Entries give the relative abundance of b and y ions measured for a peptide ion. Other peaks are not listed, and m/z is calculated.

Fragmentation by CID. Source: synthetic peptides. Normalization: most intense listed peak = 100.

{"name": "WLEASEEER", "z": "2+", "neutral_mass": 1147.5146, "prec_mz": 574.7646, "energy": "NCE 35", "masses": [849.36, 720.32, 300.17, 649.28, 429.21, 562.25, 500.25, 433.20, 962.44, 304.16, 845.37, 175.12, 716.33, 974.41, 587.28, 481.72, 425.18, 325.14], "heights": [100, 34, 26, 22, 12, 8, 8, 6, 6, 5, 2, 1, 1, 1, 1, 1, 1, 1], "assignment": ["y7", "y6", "b2", "y5", "b3", "y4", "b4", "y3", "y8", "y2", "b7", "y1", "b6", "b8", "b5", "y8++", "y7++", "y5++"]}

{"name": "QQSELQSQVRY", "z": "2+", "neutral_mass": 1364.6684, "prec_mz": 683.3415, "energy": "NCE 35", "masses": [652.34, 780.40, 338.18, 893.48, 1109.56, 437.25, 592.80, 565.31, 1022.53, 1028.50, 714.34, 586.28, 555.28, 257.12, 929.43, 801.37, 473.20, 326.67, 447.25, 619.31, 344.16, 511.77, 1237.62, 1184.60, 390.70], "heights": [100, 77, 65, 54, 49, 44, 43, 31, 13, 9, 7, 6, 6, 6, 4, 3, 3, 3, 2, 2, 2, 1, 1, 1, 1], "assignment": ["y5", "y6", "y2", "y7", "y9", "y3", "b10++", "y4", "y8", "b9", "b6", "b5", "y9++", "b2", "b8", "b7", "b4", "y5++", "y7++", "y10++", "b3", "y8++", "y10", "b10", "y6++"]}

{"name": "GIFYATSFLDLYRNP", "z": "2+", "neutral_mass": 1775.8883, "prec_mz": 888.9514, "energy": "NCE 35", "masses": [831.42, 860.44, 774.40, 1547.79, 777.39, 1391.69, 662.36, 549.28, 386.21, 653.33, 730.36, 1228.62, 1037.54, 740.36, 1115.54, 1000.51, 1124.57, 1225.62, 552.28, 648.83, 613.31, 481.24, 1296.66, 1459.72, 1661.83], "heights": [100, 31, 25, 15, 15, 14, 11, 10, 7, 7, 7, 6, 6, 6, 5, 3, 3, 2, 2, 2, 2, 1, 1, 1, 1], "assignment": ["b14++", "y14++", "b13++", "b13", "y6", "b12", "y5", "y4", "y3", "b6", "y12++", "b11", "y8", "b7", "b10", "b9", "y9", "y10", "b5", "y11++", "y10++", "b4", "y11", "y12", "b14"]}

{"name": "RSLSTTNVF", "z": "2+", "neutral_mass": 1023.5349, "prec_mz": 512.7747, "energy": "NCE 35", "masses": [430.24, 859.46, 760.39, 166.09, 380.70, 265.15, 646.35, 545.30, 480.25, 357.22, 444.26, 379.20, 581.29, 668.33, 781.41, 244.14, 222.63, 868.44, 273.16], "heights": [100, 33, 15, 10, 5, 3, 2, 1, 1, 1, 1, 1, 1, 1, 1, 1, 1, 1, 1], "assignment": ["b8++", "b8", "b7", "y1", "b7++", "y2", "b6", "b5", "y4", "b3", "b4", "y3", "y5", "y6", "y7", "b2", "b4++", "y8", "b5++"]}

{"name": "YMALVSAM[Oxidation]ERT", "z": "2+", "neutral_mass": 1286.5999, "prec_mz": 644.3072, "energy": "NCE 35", "masses": [710.31, 809.38, 578.30, 993.50, 366.15, 623.28, 562.78, 295.11, 479.23, 922.47, 552.24, 405.19, 405.21, 883.41, 1012.45, 665.33, 276.17, 736.37, 1124.54, 1168.55, 312.14], "heights": [100, 55, 31, 30, 27, 21, 20, 19, 18, 17, 11, 7, 7, 5, 5, 4, 3, 2, 1, 1, 1], "assignment": ["y6", "y7", "b5", "y9", "b3", "y5", "y10++", "b2", "b4", "y8", "y4", "y7++", "y3", "b8", "b9", "b6", "y2", "b7", "y10", "b10", "y5++"]}

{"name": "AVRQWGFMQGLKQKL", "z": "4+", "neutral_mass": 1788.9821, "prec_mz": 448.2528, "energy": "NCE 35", "masses": [540.63, 546.82, 575.33, 473.28, 349.69, 321.18, 364.88, 668.37, 423.22, 516.35, 455.27, 407.76, 132.10, 327.21, 171.11, 698.37, 383.89, 641.35, 581.28, 686.46, 553.64, 315.86, 343.73, 228.14, 510.94, 260.20, 637.83, 629.43, 388.26, 814.51, 315.22, 845.44, 272.18, 229.49, 732.40, 172.79, 468.25, 945.55, 701.87, 164.11, 194.63, 810.45, 1149.64, 829.95], "heights": [100, 38, 31, 15, 10, 7, 6, 4, 3, 3, 3, 3, 3, 2, 2, 2, 2, 2, 1, 1, 1, 1, 1, 1, 1, 1, 1, 1, 1, 1, 1, 1, 1, 1, 1, 1, 1, 1, 1, 1, 1, 1, 1, 1], "assignment": ["y13+++", "y9++", "y10++", "y8++", "b6++", "b5++", "y9+++", "y11++", "b7++", "y4", "b4", "y7++", "y1", "b3", "b2", "b6", "y10+++", "b5", "b10++", "y6", "b14+++", "y8+++", "y6++", "b4++", "b13+++", "y2", "b11++", "y5", "y3", "y7", "y5++", "b7", "y7+++", "y6+++", "y12++", "y4+++", "b12+++", "y8", "b12++", "b3++", "y3++", "y13++", "y10", "b14++"]}

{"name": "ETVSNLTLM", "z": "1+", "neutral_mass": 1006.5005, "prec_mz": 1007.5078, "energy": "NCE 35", "masses": [858.46, 745.37, 644.33, 591.32, 678.35, 777.42, 531.24, 477.27, 364.19, 878.47, 417.20, 330.17], "heights": [100, 48, 45, 18, 14, 12, 5, 4, 3, 2, 1, 1], "assignment": ["b8", "b7", "b6", "y5", "y6", "y7", "b5", "y4", "y3", "y8", "b4", "b3"]}

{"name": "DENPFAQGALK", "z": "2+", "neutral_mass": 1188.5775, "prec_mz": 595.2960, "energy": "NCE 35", "masses": [831.47, 473.26, 945.52, 359.12, 245.08, 388.26, 416.24, 516.31, 1043.48, 734.42, 802.34, 674.28, 456.17, 930.40, 260.20, 331.23, 537.78, 859.36, 603.24, 367.71, 294.18], "heights": [100, 56, 26, 19, 18, 14, 14, 12, 8, 7, 7, 6, 5, 4, 4, 4, 2, 1, 1, 1, 1], "assignment": ["y8", "y9++", "y9", "b3", "b2", "y4", "y8++", "y5", "b10", "y7", "b7", "b6", "b4", "b9", "y2", "y3", "y10++", "b8", "b5", "y7++", "y6++"]}

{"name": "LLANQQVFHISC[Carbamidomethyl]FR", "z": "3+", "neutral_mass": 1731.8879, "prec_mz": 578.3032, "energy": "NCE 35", "masses": [753.87, 718.35, 569.25, 227.18, 810.41, 540.31, 597.30, 661.33, 533.27, 410.20, 298.21, 483.73, 412.26, 767.44, 668.37, 526.29, 682.33, 175.12, 819.39, 914.51, 779.90, 966.46, 322.19, 482.22, 626.35, 1065.53, 1193.59, 285.13, 706.36], "heights": [100, 13, 9, 8, 7, 5, 4, 4, 3, 2, 2, 2, 2, 1, 1, 1, 1, 1, 1, 1, 1, 1, 1, 1, 1, 1, 1, 1, 1], "assignment": ["y12++", "y11++", "y4", "b2", "y13++", "b5", "y9++", "y10++", "y8++", "y6++", "b3", "y7++", "b4", "b7", "b6", "b9++", "y5", "y1", "y6", "b8", "b13++", "y7", "y2", "y3", "b11++", "y8", "y9", "y4++", "b12++"]}